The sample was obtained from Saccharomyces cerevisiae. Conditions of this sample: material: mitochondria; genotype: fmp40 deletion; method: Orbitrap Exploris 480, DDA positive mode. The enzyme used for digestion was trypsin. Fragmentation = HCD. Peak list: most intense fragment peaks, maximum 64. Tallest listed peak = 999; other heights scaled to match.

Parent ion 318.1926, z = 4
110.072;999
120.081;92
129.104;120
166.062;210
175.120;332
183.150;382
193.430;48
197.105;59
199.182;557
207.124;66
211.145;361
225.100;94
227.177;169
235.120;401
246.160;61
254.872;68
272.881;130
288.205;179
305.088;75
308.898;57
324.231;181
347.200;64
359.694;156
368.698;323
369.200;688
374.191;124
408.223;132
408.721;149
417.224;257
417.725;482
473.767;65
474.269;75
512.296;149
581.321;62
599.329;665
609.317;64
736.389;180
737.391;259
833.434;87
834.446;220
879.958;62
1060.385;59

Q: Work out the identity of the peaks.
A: y1 +R at 175.120; y2 +I at 288.205; y4 +SH at 512.296; y5 +S at 599.329; y6 +H at 736.389; y6²⁺ at 368.698; y7 +P at 833.434; y7²⁺ at 417.224; y8²⁺ +L at 473.767; b2 +PL at 211.145; b3 +I at 324.231; y5-H2O at 581.321; y6-H2O²⁺ at 359.694; y7-H2O²⁺ at 408.223; a2 at 183.150; int HS-CO at 197.105; int LI-CO at 199.182; int PH-CO at 207.124; int HS at 225.100; int LI at 227.177; int PH at 235.120; imm. H at 110.072; y8²⁺+i at 474.269

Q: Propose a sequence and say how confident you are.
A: PLILPHSSHIR - near certain, 99%

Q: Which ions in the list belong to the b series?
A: b2 and b3.

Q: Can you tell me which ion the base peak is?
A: The m/z 110.072 peak is imm. H, meaning the immonium ion of histidine.